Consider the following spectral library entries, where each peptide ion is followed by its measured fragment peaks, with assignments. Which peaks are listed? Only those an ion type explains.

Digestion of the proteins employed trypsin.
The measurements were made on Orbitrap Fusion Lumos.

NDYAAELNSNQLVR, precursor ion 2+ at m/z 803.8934
136.076 42 imm Y
175.119 21 y1
202.082 11 a2
230.077 66 b2
235.108 13 int. YA
274.186 11 y2
306.144 6 int. YAA
350.133 9 int. DYA
365.146 7 a3
375.127 8 b3-H2O
376.113 13 b3-NH3
387.272 8 y3
393.140 85 b3
447.150 12 b4-NH3
464.176 18 b4
629.370 6 y5
716.403 31 y6
813.418 7 y7-NH3
830.445 71 y7
943.530 92 y8
1054.566 7 y9-H2O
1055.547 8 y9-NH3
1072.573 68 y9
1143.610 100 y10
1214.647 79 y11
1377.711 19 y12
Reliability: near certain

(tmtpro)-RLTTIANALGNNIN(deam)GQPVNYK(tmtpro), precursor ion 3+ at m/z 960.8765
285.155 6 int. LGN
305.213 9 whole tag
311.169 10 int. PVN
451.320 44 y1
462.779 14 y5^2
537.832 21 b7^2
573.348 21 b8^2
614.383 25 y2
629.894 16 b9^2
658.404 19 b10^2
715.422 30 b11^2
728.425 39 y3
763.934 18 b12-NH3^2
772.447 85 b12^2
820.478 7 b13-NH3^2
827.495 14 y4
828.985 20 b13^2
886.501 22 b14^2
915.011 12 b15^2
924.545 100 y5
970.532 13 b16-NH3^2
979.038 14 b16^2
1074.665 7 b7
1109.628 19 y7
1117.704 9 a8
1145.696 11 b8
1224.654 23 y8
1230.780 8 a9
1258.781 18 b9
1315.808 10 b10
1429.849 9 b11
Reliability: near certain